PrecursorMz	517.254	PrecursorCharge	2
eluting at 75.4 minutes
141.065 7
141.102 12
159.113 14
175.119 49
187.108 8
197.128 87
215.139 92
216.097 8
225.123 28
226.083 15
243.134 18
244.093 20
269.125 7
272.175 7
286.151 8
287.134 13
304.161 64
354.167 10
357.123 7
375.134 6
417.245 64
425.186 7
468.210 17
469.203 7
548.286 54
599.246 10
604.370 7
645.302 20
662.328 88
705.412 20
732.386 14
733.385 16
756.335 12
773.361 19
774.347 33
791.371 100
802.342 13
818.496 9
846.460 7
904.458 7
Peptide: ELENMIER, 0.99
Modifications: none; Matched intensity: 75%; Bonds covered: 7 of 7; Protein: Fis family transcriptional regulator (B9G79_11275, A0A1Z3N9I7); Location: 362-369; Order taken from the database: none
Assigned peaks:
175.119 y1
304.161 y2
417.245 y3
548.286 y4
662.328 y5
791.371 y6
904.458 y7
243.134 b2
286.151 y2-H2O
287.134 y2-NH3
645.302 y5-NH3
773.361 y6-H2O
774.347 y6-NH3
225.123 b2-H2O
354.167 b3-H2O
468.210 b4-H2O
599.246 b5-H2O
215.139 a2
216.097 EN-CO internal
226.083 EN-H2O internal
244.093 EN internal
357.123 ENM-H2O internal
375.134 ENM internal

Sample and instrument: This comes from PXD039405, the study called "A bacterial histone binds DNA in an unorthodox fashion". The sample was digested using trypsin. MS/MS fragmentation: HCD.